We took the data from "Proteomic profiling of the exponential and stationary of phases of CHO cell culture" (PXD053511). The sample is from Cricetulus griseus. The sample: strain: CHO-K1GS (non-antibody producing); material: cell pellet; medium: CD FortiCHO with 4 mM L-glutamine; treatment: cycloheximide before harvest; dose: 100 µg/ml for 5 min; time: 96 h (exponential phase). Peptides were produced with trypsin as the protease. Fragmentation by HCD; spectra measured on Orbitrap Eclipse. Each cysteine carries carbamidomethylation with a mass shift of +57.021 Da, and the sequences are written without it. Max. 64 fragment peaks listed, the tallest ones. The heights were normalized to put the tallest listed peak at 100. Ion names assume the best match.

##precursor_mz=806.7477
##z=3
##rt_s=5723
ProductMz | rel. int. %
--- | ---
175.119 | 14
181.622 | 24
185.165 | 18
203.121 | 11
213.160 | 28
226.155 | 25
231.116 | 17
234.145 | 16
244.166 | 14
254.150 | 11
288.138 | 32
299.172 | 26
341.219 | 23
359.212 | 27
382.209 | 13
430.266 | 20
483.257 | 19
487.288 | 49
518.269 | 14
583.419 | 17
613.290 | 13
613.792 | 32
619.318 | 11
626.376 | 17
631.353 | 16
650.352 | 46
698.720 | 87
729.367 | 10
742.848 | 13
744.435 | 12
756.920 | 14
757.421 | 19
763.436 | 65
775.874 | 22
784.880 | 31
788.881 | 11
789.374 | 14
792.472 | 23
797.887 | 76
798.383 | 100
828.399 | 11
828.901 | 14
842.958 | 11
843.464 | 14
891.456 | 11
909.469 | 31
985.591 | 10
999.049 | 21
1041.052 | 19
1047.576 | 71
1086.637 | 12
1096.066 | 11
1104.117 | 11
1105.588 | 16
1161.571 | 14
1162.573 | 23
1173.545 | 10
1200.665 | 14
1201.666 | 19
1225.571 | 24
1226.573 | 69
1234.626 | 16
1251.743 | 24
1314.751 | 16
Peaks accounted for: a3 = 226.155; y2 = 234.145; b3 = 254.150; int. NIL = 341.219; b4 = 382.209; y4 = 430.266; b5 = 483.257; y5 = 487.288; y6 = 650.352; y7 = 763.436; b9-H2O = 891.456; b9 = 909.469; y10 = 1105.588; y11 = 1234.626
Candidate: GPVQTPESLFQEDNILYGPVSK
Confidence in the match: firm
Modified residues: none
Formula: C109H168N26O36
Theoretical neutral mass: 2417.2115 Da
Precursor error: +4.1 ppm
Intensity explained: 23%
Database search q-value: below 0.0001